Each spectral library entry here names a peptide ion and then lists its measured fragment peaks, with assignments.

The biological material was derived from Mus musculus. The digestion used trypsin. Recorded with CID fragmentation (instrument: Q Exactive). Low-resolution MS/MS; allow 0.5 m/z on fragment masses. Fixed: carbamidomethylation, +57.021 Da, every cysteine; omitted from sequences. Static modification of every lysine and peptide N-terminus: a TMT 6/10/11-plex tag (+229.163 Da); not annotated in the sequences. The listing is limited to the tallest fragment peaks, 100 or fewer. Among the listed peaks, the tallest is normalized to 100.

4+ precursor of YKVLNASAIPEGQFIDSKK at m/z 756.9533
248.17, 4%;
328.16, 8%;
376.05, 8%;
410.91, 20% y3²⁺;
441.30, 8%;
468.07, 5%;
481.97, 6%;
524.79, 4%;
525.58, 3%;
536.50, 5%;
539.00, 15% b5²⁺;
554.36, 3%;
560.59, 5%;
565.01, 3%;
566.48, 8%;
572.59, 7%;
574.54, 11% b6²⁺;
578.90, 4%;
591.34, 6%;
598.38, 5%;
604.17, 7%;
609.11, 11% b7-H2O²⁺;
610.10, 4%;
618.06, 35% b7²⁺;
619.06, 5%;
629.61, 4%;
639.28, 6%;
640.02, 4%;
643.53, 12%;
644.63, 26% y14-H2O³⁺ or b8-H2O²⁺;
645.52, 5%;
653.58, 65% b8²⁺;
654.51, 11%;
662.38, 3%;
666.69, 3%;
671.49, 4%;
675.58, 4%;
678.95, 4%;
684.78, 8%;
685.67, 4%;
691.09, 25% y8²⁺;
692.15, 4%;
695.83, 4%;
696.60, 4%;
699.85, 4%;
704.28, 4%;
710.13, 43% b9²⁺;
711.03, 7%;
717.97, 3%;
718.79, 3%;
723.59, 5%;
726.17, 3%;
727.05, 3%;
730.66, 7%;
760.68, 3%;
787.20, 6%;
788.14, 4%;
789.69, 35%;
790.53, 5%;
795.18, 6%;
804.16, 100% y10²⁺;
805.06, 21%;
820.61, 10% y3;
840.30, 6%;
848.92, 9%;
849.68, 11% b3;
858.23, 56%;
859.10, 11%;
860.38, 6%;
861.24, 6%;
877.98, 3%;
895.81, 4%;
896.70, 6%;
905.89, 5%;
914.70, 24%;
915.70, 8%;
932.84, 5%;
935.63, 6% y4;
939.40, 4%;
940.17, 6%;
956.83, 14%;
957.89, 16%;
958.69, 3%;
962.77, 4% b4;
971.32, 9%;
975.23, 4% y14²⁺;
999.97, 10%;
1000.58, 4%;
1010.79, 4%;
1024.89, 3%;
1032.18, 4% y15²⁺;
1048.83, 3%;
1056.75, 4%;
1057.73, 3%;
1103.81, 5%;
1305.88, 3%;
1358.72, 4%;
1359.78, 4%;
1418.91, 6% b9;
1452.93, 3%
Probability: 0.99